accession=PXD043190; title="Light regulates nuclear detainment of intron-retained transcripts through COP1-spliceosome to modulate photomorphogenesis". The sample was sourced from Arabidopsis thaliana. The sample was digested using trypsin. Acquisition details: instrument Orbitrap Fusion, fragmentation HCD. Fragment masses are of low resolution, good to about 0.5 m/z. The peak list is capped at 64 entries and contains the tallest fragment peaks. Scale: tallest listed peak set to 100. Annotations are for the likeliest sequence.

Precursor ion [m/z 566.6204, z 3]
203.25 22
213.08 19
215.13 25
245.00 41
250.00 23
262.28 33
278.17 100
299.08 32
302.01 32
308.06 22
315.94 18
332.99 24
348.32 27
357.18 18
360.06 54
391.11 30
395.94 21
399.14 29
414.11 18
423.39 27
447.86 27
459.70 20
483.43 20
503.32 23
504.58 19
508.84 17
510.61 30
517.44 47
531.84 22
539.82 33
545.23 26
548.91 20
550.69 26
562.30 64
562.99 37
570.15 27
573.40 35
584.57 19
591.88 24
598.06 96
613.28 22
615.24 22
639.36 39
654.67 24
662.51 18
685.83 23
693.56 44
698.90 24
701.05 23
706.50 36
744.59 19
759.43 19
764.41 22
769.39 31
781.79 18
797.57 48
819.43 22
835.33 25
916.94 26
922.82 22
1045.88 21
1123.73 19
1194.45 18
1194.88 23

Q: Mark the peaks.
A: 360.06 y3 | 545.23 y5 | 797.57 y7 | 1123.73 y10 | 562.30 y10²⁺ | 1194.45 y11 | 598.06 y11²⁺ | 654.67 y12²⁺ | 278.17 b2 | 391.11 b3 | 250.00 a2 | 399.14 y7²⁺ or y11³⁺

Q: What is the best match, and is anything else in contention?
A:
  YNLIANIVHDGKPED (confident, 99%)